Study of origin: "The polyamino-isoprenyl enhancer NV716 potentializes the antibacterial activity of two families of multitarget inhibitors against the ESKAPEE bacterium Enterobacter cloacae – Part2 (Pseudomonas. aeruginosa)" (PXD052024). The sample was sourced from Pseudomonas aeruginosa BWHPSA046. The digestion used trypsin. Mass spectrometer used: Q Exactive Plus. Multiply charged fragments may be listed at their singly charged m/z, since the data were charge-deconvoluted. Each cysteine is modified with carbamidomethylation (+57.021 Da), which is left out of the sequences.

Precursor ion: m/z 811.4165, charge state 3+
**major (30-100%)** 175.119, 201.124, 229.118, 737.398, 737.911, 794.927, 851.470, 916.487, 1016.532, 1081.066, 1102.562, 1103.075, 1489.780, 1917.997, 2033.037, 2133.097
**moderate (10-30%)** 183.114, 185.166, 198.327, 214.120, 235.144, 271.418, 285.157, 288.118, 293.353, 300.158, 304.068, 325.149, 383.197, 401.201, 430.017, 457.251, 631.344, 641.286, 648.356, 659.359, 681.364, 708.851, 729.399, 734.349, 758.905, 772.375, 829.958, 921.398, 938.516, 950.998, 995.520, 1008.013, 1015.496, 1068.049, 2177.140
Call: not identified
Measured neutral mass: 2431.228 Da